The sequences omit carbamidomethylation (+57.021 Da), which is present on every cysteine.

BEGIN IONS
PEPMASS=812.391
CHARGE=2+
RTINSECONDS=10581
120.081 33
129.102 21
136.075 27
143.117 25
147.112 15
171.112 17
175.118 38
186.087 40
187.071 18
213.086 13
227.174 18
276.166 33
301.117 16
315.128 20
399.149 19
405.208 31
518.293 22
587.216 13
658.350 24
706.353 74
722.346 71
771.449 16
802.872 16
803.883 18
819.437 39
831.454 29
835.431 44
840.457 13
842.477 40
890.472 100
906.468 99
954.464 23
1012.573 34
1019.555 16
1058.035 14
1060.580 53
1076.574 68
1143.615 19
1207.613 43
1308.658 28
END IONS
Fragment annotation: 175.118 y1 +R; 276.166 y2 +T; 405.208 y3 +E; 518.293 y4 +I; 722.346 y6 +GM[Oxidation]; 835.431 y7 +L; 906.468 y8 +A; 1019.555 y9 +I; 1076.574 y10 +G; 1207.613 y11 +M; 1308.658 y12 +T; 187.071 b2 +AN[Deamidated]; 658.350 y6-64; 1012.573 y10-64; 1143.615 y11-64; 399.149 b4-18; 587.216 b6-18; 143.117 int GI-28; 171.112 int GI
Assignment: AN[Deamidated]ETMGIALGM[Oxidation]IETR (0.55); or ANETMGIALGM[Oxidation]IETR at M+1 (0.40)
Either deamidation, or the instrument picked a heavier isotope.
Precursor neutral mass: 1622.767 Da

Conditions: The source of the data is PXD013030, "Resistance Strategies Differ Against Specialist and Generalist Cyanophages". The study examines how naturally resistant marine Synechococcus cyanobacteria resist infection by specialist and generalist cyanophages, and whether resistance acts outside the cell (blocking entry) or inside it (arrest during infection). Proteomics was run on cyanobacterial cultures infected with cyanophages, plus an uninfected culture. Experimental condition: organism: Synechococcus; treatment: cyanophage infection. Proteolytic enzyme: trypsin. Mass spectrometer: Q Exactive. Fragmentation method: HCD.